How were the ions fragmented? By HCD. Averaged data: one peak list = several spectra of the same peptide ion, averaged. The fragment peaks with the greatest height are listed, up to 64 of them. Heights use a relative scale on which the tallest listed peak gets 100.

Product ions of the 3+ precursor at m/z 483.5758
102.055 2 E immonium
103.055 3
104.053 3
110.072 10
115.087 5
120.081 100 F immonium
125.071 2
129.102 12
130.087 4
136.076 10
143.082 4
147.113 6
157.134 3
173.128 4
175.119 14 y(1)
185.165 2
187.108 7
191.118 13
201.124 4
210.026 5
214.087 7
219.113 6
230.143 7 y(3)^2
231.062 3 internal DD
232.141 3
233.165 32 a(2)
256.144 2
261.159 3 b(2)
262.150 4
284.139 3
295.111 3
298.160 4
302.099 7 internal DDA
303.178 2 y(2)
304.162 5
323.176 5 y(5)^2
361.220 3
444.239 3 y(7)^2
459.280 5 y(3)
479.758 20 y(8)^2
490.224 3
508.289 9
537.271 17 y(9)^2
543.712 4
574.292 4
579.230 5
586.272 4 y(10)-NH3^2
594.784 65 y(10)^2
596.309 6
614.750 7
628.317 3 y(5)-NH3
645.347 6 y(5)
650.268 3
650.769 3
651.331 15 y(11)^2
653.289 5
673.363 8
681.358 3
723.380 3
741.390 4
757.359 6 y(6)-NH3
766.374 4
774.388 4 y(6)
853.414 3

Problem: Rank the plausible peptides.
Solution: FIDDAIEADRQR (confident, 99%)

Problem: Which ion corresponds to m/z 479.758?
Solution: The peak at m/z 479.758 is y(8)^2: the last 8 residues (AIEADRQR), charge 2+.